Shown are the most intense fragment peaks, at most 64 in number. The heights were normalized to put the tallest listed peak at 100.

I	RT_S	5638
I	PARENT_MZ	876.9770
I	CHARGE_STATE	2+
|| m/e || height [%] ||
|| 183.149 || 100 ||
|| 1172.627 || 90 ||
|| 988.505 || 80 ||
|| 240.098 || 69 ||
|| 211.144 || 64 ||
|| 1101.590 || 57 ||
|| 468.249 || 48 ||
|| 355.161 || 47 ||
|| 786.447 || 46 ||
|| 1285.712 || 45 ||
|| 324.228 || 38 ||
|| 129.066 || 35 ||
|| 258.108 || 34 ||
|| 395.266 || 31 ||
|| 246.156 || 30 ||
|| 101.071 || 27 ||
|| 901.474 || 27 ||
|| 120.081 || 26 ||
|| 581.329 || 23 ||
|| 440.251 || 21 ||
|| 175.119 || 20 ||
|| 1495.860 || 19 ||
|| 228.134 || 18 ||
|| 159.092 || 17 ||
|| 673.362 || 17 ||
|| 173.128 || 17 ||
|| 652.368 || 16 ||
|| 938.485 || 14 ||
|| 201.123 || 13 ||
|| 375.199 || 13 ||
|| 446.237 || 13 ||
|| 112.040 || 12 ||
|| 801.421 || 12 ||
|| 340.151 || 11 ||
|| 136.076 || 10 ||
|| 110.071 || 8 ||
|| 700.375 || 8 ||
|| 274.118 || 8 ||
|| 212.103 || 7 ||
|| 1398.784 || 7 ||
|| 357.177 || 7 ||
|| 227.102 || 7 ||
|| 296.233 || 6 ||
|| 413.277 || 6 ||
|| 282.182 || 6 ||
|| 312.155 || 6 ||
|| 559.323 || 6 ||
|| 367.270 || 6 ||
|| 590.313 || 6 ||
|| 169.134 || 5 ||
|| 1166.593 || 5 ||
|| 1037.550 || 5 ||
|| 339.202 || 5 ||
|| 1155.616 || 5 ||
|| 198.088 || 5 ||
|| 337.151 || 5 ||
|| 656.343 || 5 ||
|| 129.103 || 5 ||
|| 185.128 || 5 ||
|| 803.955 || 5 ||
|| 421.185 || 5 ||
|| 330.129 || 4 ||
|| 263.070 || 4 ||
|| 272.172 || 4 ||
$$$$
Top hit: [Acetyl]-SQPIIALSDINLAEAR [0.99]
PTMs: acetylation on the N-terminus
Chemical formula: C76H129N21O26
Precursor error: -1.3 ppm
Explained intensity: 79%
Backbone bonds with an ion: 14 of 15
Organism: Drosophila melanogaster
Observed mass: 1751.939 Da
Fragment matches:
  101.071 imm. Q
  173.128 internal LS-CO
  175.119 y1
  183.149 internal PI-CO
  185.128 internal IA
  201.123 internal LS
  211.144 internal PI
  228.134 internal IN
  240.098 b2-H2O
  246.156 y2
  258.108 b2
  324.228 internal PII
  337.151 b3-H2O
  339.202 internal QPI
  355.161 b3
  375.199 y3
  395.266 internal PIIA
  440.251 a4
  446.237 y4
  468.249 b4
  559.323 y5
  581.329 b5
  652.368 b6
  673.362 y6
  786.447 y7
  901.474 y8
  988.505 y9
  1101.590 y10
  1172.627 y11
  1285.712 y12
  1398.784 y13
  1495.860 y14

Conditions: Sample: Drosophila melanogaster. Enzymatic digestion was performed using trypsin. Instrument used: Q Exactive. Fragmentation used: HCD.